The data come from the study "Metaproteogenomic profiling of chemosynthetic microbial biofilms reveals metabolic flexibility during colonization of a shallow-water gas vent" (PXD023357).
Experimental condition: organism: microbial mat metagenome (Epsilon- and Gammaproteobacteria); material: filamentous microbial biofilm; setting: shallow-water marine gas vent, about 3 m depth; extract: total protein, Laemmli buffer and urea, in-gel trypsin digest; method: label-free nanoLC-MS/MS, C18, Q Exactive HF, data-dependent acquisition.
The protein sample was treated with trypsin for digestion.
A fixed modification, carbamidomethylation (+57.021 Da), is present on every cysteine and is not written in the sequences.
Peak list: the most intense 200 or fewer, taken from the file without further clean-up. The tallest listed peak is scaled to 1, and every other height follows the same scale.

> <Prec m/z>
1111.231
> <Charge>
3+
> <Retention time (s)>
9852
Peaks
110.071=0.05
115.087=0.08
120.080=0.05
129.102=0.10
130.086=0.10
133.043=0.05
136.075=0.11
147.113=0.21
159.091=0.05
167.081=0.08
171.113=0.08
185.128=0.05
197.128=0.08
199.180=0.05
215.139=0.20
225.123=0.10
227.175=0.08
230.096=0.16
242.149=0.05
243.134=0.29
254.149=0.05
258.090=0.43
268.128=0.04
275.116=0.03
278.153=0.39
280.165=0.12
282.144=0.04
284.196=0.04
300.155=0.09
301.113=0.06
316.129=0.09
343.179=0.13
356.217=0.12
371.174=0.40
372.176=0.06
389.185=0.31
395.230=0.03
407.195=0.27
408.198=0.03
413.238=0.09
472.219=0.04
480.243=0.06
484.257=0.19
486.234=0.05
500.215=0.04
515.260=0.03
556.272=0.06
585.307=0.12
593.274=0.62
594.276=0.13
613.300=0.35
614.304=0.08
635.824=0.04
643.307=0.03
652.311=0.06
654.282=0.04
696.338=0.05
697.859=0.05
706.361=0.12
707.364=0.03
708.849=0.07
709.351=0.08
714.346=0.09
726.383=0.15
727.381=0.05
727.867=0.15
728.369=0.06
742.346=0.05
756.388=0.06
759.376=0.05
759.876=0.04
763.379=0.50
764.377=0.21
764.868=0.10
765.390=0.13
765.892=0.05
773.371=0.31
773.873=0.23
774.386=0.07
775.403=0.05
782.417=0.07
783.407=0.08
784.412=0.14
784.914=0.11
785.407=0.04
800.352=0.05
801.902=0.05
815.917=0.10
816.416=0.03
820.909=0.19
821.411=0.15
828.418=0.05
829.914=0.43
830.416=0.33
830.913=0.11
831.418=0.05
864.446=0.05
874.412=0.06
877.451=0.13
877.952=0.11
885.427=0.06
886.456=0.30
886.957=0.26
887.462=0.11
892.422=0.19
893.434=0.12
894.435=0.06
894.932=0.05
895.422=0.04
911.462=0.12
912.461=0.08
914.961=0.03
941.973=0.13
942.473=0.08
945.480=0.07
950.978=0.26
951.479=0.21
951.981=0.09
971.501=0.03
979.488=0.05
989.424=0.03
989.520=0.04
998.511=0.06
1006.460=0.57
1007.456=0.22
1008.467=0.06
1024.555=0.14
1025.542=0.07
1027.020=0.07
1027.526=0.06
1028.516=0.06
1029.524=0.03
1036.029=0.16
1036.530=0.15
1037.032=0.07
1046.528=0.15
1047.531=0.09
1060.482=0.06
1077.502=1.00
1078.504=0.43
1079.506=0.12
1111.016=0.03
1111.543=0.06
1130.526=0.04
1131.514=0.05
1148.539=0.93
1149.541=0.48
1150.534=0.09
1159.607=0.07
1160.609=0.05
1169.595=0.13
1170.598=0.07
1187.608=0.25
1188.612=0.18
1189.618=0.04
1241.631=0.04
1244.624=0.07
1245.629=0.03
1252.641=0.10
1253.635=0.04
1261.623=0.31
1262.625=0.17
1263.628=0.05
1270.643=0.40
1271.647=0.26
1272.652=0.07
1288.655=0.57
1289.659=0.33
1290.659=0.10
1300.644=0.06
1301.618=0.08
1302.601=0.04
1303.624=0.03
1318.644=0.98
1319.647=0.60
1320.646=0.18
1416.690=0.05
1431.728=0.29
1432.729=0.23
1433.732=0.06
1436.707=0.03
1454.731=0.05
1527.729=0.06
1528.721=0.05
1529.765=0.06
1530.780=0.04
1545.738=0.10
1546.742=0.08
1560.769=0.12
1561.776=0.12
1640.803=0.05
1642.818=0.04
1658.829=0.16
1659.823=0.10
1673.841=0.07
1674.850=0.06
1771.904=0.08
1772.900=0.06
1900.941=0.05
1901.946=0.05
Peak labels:
ion	m/z
y1	147.113
y2	278.153
y3	407.195
y4	593.274
y5	706.361
y6	763.379
y7	892.422
y8	1006.460
y9	1077.502
y10	1148.539
y11	1261.623
y12	1318.644
y13	1431.728
y14	1560.769
y15	1673.841
b2	243.134
b3	300.155
b8	911.462
b10	1187.608
b11	1288.655
b13	1545.738
b13^2	773.371
b14	1658.829
b14^2	829.914
b15	1771.904
b15^2	886.456
b16	1900.941
b16^2	950.978
b18^2	1036.029
y1-18	129.102
y1-17	130.086
y3-18	389.185
y7-18	874.412
y9-17	1060.482
y10-18	1130.526
y10-17	1131.514
y12-18	1300.644
y12-17	1301.618
y15-18^2	828.418
b2-18	225.123
b3-18	282.144
b5-18	480.243
b6-18	643.307
b7-18	756.388
b10-18	1169.595
b10-18^2	585.307
b11-18	1270.643
b11-18^2	635.824
b13-18	1527.729
b14-18	1640.803
b14-18^2	820.909
b15-18^2	877.451
b16-18^2	941.973
b17-18^2	998.511
b18-18^2	1027.020
b26-17^2	1454.731
a2	215.139
a10	1159.607
int(LG)	171.113
int(LA)	185.128
int(IL-28)	199.180
int(IL)	227.175
int(PC-28)	230.096
int(GLA)	242.149
int(PC)	258.090
int(IGL)	284.196
int(NEG)	301.113
int(WE)	316.129
int(ILE)	356.217
int(PCI)	371.174
int(LEIG)	413.238
int(TPCI)	472.219
int(PCIL)	484.257
int(EGLW)	486.234
int(TYIH)	515.260
int(PCILE)	613.300
int(PCILEI)	726.383
immonium H	110.071
immonium C(cam)	133.043
immonium Y	136.075
immonium W	159.091
int(PCI)+i	372.176
y3+i	408.198
y4+i	594.276
int(PCILE)+i	614.304
y5+i	707.364
int(PCILEI)+i	727.381
y6+i	764.377
b13^2+i	773.873
b14-18^2+i	821.411
b14^2+i	830.416
b14^2+2i	830.913
b14^2+3i	831.418
b15-18^2+i	877.952
b15^2+i	886.957
b15^2+2i	887.462
b8+i	912.461
b16-18^2+i	942.473
b16^2+i	951.479
b16^2+2i	951.981
y8+i	1007.456
y8+2i	1008.467
b18-18^2+i	1027.526
b18^2+i	1036.530
b18^2+2i	1037.032
y9+i	1078.504
y9+2i	1079.506
y10+i	1149.541
a10+i	1160.609
b10-18+i	1170.598
b10+i	1188.612
b10+2i	1189.618
y11+i	1262.625
y11+2i	1263.628
b11-18+i	1271.647
b11-18+2i	1272.652
b11+i	1289.659
b11+2i	1290.659
y12+i	1319.647
y12+2i	1320.646
y13+i	1432.729
y13+2i	1433.732
b13-18+i	1528.721
b13+i	1546.742
y14+i	1561.776
b14+i	1659.823
y15+i	1674.850
b15+i	1772.900
b16+i	1901.946
Putative IDs:
#1 ELGPTYIHLYTPCILEIGLAANEGLWEMK: 99%
Monoisotopic mass: 3330.6669 Da
Cleavages seen: 21 of 28
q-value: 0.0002
Measured neutral mass: 3330.671 Da
Order not shown by the fragments: E1-L2, P4-H8, L9-Y10, P12-C13